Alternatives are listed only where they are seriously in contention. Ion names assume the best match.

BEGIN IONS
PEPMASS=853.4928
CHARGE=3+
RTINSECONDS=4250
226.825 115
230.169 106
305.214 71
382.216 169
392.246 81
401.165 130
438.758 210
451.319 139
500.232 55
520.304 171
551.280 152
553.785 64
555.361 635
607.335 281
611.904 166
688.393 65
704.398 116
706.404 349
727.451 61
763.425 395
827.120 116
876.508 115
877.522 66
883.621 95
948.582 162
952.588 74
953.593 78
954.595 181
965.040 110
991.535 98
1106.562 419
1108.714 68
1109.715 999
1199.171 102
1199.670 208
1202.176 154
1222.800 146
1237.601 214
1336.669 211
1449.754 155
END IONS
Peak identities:
y1 +K(tmtpro) 451.32
y2 +K(tmtpro) 883.62
y4 +PE 1109.72
y4^2+ 555.36
y5 +I 1222.80
y5^2+ 611.90
b1 +(tmtpro)-S 392.25
b3 +GA 520.30
b4 +S 607.34
b5 +V 706.40
b6 +G 763.43
b7 +I 876.51
b8 +D 991.54
b9 +D 1106.56
b10 +M 1237.60
b11 +V 1336.67
b12 +I 1449.75
b5-H2O 688.39
int GIDD 401.17
cleaved tag 305.21
Peptide: (tmtpro)-SGASVGIDDMVIPEK(tmtpro)K(tmtpro) 0.99
Modifications: a TMTpro tag on the N-terminus, a TMTpro tag on K15 and a TMTpro tag on K16 | Formula: C94[13C]21H195N21[15N]6O34S | Calculated mass: 2557.4607 Da | Mass error: -1.6 ppm | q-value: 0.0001 | Precursor neutral mass: 2557.457 Da | Order taken from the database: G2-A3, P13-E14

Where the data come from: Proteolytic enzyme: trypsin. Instrument: Orbitrap Fusion Lumos.